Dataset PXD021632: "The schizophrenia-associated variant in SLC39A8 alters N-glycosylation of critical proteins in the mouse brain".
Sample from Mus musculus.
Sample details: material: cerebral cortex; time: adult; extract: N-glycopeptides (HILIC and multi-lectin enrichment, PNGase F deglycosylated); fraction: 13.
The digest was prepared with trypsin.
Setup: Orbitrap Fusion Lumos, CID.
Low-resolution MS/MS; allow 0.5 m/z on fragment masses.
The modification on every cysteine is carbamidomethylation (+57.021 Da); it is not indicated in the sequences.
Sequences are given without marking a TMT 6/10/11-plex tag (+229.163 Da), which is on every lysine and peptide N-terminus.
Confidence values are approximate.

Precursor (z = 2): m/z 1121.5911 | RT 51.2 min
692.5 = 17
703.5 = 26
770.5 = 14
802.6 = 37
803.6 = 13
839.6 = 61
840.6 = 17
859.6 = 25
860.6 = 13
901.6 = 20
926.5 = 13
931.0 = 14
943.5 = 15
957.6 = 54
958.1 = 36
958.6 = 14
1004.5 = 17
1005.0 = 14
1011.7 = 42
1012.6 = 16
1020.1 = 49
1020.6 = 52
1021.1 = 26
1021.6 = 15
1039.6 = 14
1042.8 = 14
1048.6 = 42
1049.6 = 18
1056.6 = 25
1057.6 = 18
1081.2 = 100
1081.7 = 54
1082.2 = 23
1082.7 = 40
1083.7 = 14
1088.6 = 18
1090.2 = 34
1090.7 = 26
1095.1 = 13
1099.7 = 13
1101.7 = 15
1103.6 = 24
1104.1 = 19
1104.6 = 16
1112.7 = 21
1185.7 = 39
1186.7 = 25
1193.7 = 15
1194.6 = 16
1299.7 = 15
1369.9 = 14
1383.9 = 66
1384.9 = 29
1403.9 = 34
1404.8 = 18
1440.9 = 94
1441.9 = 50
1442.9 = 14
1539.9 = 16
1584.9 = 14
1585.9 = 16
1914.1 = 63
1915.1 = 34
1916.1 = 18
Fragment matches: y4 at 692.5, y5 at 839.6, y7 at 1011.7, y8 at 1082.7, y11 at 1383.9, y12 at 1440.9, y13 at 1539.9, y13²⁺ at 770.5, y16 at 1914.1, y16²⁺ at 957.6, b4 at 703.5, b5 at 802.6, b6 at 859.6, b12 at 1403.9, parent-H2O²⁺ at 1112.7, b5 iso1 at 803.6, y5 iso1 at 840.6, b6 iso1 at 860.6, y7 iso1 at 1012.6, y8 iso1 at 1083.7, y11 iso1 at 1384.9, b12 iso1 at 1404.8, y12 iso1 at 1441.9, y16 iso1 at 1915.1
Shortlist:
  VPYNVGPGFAGN[Deamidated]FSTQK, probability 0.98
Elemental formula: C98[13C]8H158N22[15N]2O29
Mass error: -7.1 ppm
Explained intensity: 46%
From protein: Glutamate carboxypeptidase 2 (Folh1, O35409)
Organism: Mus musculus